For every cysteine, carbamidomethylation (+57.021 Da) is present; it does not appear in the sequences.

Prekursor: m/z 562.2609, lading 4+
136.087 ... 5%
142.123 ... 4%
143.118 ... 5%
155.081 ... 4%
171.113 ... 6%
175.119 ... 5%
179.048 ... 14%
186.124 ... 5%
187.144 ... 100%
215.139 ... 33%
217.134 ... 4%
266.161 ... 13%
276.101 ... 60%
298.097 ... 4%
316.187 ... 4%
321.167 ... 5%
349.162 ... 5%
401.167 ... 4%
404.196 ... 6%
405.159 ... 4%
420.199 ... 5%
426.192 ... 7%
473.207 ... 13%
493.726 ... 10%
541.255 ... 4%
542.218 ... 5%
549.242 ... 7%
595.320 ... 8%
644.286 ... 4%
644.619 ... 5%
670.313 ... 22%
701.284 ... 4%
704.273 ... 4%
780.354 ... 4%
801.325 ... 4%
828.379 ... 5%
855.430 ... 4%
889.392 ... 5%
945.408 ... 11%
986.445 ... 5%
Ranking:
1) TLTPGGHAEHDGKPFCHKPC	fairly confident
Modified residues: only the fixed ones; Monoisotopic mass: 2245.0157 Da; Species: Homo sapiens; Stretches of unproven order: T1-L2, P4-K13, P14-F15
Fragment ions: {"179.048": "y1", "276.101": "y2", "404.196": "y3", "541.255": "y4", "701.284": "y5", "945.408": "y7", "473.207": "y7++", "644.286": "y17+++", "215.139": "b2", "316.187": "b3", "187.144": "a2", "155.081": "int(PG)", "186.124": "int(GK)", "266.161": "int(HK)", "298.097": "int(CH)", "349.162": "int(PGGH)", "405.159": "int(PFC)", "420.199": "int(PGGHA)", "426.192": "int(CHK)", "542.218": "int(PFCH)", "549.242": "int(PGGHAE)", "670.313": "int(PFCHK)", "644.619": "y17+++ isotope"}

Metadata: Source organism: Homo sapiens. Conditions of this sample: clinical group: histologically normal; time: fetal; material: heart; extract: SDS-PAGE gel protein fractionation; method: gel fractionation, LTQ Orbitrap Velos; fraction: 20. Fragmentation technique: HCD.